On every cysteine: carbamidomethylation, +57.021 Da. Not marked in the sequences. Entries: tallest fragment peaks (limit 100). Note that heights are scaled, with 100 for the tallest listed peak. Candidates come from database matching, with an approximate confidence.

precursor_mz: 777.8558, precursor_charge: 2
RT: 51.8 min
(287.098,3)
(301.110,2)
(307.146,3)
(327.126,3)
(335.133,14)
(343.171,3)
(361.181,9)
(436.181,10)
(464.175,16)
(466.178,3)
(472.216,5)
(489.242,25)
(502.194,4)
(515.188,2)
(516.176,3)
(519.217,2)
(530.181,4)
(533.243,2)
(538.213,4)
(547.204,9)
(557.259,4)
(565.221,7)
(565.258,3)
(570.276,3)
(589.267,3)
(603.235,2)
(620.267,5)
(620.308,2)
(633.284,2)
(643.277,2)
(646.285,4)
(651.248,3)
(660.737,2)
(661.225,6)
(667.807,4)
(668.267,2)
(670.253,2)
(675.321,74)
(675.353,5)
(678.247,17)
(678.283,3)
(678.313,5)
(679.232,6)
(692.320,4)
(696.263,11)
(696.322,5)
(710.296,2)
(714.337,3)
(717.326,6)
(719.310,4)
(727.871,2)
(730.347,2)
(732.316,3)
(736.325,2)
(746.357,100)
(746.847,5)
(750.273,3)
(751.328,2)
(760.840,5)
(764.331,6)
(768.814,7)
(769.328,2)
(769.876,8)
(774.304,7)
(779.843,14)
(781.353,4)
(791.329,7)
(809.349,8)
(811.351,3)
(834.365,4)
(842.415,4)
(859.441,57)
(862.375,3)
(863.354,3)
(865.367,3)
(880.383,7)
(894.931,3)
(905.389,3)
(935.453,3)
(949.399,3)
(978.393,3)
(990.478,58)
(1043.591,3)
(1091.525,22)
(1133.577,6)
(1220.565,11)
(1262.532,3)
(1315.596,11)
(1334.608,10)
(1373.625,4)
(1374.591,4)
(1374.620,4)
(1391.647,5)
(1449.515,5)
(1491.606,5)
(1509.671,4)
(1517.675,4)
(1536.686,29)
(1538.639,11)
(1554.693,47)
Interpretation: YGNETMLAWQEGR (0.99)
Mods: none; Chemical formula: C67H99N19O22S; Calculated mass: 1553.6933 Da; Intensity explained: 66%; Neutral mass: 1553.697 Da
Fragment annotation: {"y3": 361.18, "y4": 489.24, "y5": 675.32, "y6": 746.36, "y7": 859.44, "y8": 990.48, "y9": 1091.53, "y10": 1220.57, "y11": 1334.61, "y11++": 667.81, "y12": 1391.65, "y12++": 696.32, "b3": 335.13, "b4": 464.18, "b5": 565.22, "b6": 696.26, "b7": 809.35, "b8": 880.38, "y3-H2O": 343.17, "y4-NH3": 472.22, "y7-NH3": 842.42, "y12-H2O": 1373.63, "y12-NH3": 1374.62, "b6-H2O": 678.25, "b6-NH3": 679.23, "b7-H2O": 791.33, "b8-H2O": 862.38, "b8-NH3": 863.35, "a4": 436.18, "a6": 668.27, "a7": 781.35, "p-NH3++": 769.33, "p": 1554.69}

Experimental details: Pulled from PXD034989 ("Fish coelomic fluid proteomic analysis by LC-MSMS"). The protease used was trypsin. The mass spectrometer was timsTOF Pro.